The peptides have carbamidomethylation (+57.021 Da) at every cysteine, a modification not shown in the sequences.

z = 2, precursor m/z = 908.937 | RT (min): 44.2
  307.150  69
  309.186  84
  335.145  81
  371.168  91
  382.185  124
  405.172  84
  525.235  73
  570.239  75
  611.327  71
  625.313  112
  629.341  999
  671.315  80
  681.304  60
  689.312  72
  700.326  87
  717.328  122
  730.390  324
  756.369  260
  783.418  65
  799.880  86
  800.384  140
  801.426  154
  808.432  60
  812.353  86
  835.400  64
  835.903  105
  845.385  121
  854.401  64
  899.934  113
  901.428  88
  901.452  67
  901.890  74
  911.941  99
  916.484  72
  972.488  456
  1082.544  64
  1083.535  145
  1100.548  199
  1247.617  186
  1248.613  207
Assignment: FASTYFQGNATPHFTK (confidence 99%)
Modifications: none; Calculated mass: 1815.8580 Da; Explained intensity: 73%; Bonds covered: 9 of 15; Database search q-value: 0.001; Neutral mass: 1815.859 Da
Identified fragments:
  307.150  69 <unknown>
  309.186  84 <unknown>
  335.145  81 <unknown>
  371.168  91 <int QGNA>
  382.185  124 <int PHF>
  405.172  84 <unknown>
  525.235  73 <unknown>
  570.239  75 <unknown>
  611.327  71 <y5-H2O>
  625.313  112 <unknown>
  629.341  999 <y5>
  671.315  80 <unknown>
  681.304  60 <unknown>
  689.312  72 <unknown>
  700.326  87 <unknown>
  717.328  122 <b6>
  730.390  324 <y6>
  756.369  260 <y13(2+)>
  783.418  65 <y7-H2O>
  799.880  86 <y14(2+)>
  800.384  140 <y14(2+)+i>
  801.426  154 <y7>
  808.432  60 <unknown>
  812.353  86 <unknown>
  835.400  64 <y15(2+)>
  835.903  105 <y15(2+)+i>
  845.385  121 <b7>
  854.401  64 <unknown>
  899.934  113 <parent-H2O(2+)>
  901.428  88 <unknown>
  901.452  67 <unknown>
  901.890  74 <unknown>
  911.941  99 <unknown>
  916.484  72 <unknown>
  972.488  456 <y9>
  1082.544  64 <y10-H2O>
  1083.535  145 <y10-NH3>
  1100.548  199 <y10>
  1247.617  186 <y11>
  1248.613  207 <y11+i>

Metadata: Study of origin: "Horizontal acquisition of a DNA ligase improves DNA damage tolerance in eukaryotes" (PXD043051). The biological material was derived from Adineta vaga. Sample conditions: material: whole animal soluble protein extract. The digest was prepared with trypsin. What were the spectra measured on? timsTOF Pro.